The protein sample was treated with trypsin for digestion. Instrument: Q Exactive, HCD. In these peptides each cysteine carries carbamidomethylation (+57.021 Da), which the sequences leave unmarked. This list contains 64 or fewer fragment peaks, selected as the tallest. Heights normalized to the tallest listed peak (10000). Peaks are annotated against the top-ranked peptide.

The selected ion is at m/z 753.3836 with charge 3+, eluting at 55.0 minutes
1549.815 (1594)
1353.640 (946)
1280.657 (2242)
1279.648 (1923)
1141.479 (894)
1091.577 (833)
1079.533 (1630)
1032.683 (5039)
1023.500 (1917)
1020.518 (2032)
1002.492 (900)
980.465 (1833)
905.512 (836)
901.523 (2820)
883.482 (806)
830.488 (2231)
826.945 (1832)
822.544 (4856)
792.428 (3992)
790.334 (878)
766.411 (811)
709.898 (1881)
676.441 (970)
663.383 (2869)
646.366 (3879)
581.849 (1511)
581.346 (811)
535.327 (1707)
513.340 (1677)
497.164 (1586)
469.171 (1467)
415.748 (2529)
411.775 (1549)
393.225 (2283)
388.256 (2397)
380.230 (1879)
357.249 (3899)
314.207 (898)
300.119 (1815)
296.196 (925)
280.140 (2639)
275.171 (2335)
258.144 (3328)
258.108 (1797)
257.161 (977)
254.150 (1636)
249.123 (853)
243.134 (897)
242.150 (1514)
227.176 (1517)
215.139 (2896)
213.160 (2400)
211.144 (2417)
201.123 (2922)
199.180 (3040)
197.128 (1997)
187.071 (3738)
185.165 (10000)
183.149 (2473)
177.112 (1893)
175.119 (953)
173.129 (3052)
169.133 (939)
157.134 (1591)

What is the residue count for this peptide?
It has 19 residues.

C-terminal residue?
K, that is, lysine.

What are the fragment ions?
a2 (185.17), b2 (213.16), y2-H2O (257.16), y2-NH3 (258.14), y2 (275.17), y3 (388.26), DQ[Deamidated]DH internal (497.16), y4 (535.33), y5-NH3 (646.37), y5 (663.38), y13-H2O++ (766.41), y6 (792.43), y7 (905.51), b9-H2O (1002.49), b9 (1020.52), y17++ (1023.50), y9 (1091.58), b12 (1353.64), y13 (1549.82)

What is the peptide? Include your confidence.
1. VLDQ[Deamidated]DHPLTFADLEQFLQK: probable, 90%